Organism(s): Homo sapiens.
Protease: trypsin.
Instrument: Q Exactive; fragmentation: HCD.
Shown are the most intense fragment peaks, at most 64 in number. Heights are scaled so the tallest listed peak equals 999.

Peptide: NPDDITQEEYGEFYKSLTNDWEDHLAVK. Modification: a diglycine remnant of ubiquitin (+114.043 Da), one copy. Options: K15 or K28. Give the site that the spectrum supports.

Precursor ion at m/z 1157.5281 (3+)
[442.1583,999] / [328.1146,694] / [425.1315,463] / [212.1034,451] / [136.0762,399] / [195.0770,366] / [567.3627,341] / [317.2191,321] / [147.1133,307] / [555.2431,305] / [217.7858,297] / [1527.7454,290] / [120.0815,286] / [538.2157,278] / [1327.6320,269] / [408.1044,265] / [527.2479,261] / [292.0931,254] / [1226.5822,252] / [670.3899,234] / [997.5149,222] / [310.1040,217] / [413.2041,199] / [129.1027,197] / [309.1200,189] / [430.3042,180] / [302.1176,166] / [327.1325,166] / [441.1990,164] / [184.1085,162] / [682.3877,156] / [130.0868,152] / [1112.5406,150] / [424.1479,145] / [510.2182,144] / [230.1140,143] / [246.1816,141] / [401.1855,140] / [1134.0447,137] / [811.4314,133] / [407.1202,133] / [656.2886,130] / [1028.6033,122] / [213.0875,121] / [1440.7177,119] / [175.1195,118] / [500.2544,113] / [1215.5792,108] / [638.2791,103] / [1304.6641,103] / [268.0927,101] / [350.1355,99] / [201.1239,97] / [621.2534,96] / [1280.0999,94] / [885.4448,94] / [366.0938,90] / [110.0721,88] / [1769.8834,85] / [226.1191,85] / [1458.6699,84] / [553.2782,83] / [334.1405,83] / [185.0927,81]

For y1 at 147.1133, y3 at 317.2191 and y5 at 567.3627, K15 gives a match and placement on K28 gives none. Site: K15. Peptide: NPDDITQEEYGEFYK(gg)SLTNDWEDHLAVK.

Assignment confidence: 0.99
Fragment matches:
y1: 147.1133
y2: 246.1816
y3: 317.2191
y4: 430.3042
y5: 567.3627
y6: 682.3877
y7: 811.4314
y8: 997.5149
y9: 1112.5406
y10: 1226.5822
y11: 1327.6320
y12: 1440.7177
y13: 1527.7454
y14: 1769.8834
y14++: 885.4448
y23++: 1458.6699
b2: 212.1034
b3: 327.1325
b4: 442.1583
b5: 555.2431
b6: 656.2886
y1-H2O: 129.1027
y1-NH3: 130.0868
b2-NH3: 195.0770
b3-H2O: 309.1200
b3-NH3: 310.1040
b4-H2O: 424.1479
b4-NH3: 425.1315
b5-NH3: 538.2157
b6-H2O: 638.2791
a2: 184.1085
a5: 527.2479
PD-CO internal: 185.0927
SL internal: 201.1239
PD internal: 213.0875
TQ internal: 230.1140
PDD internal: 328.1146
GEF internal: 334.1405
EYG internal: 350.1355
PDDI internal: 441.1990
FYK(gg) internal: 553.2782
imm H: 110.0721
imm F: 120.0815
imm Y: 136.0762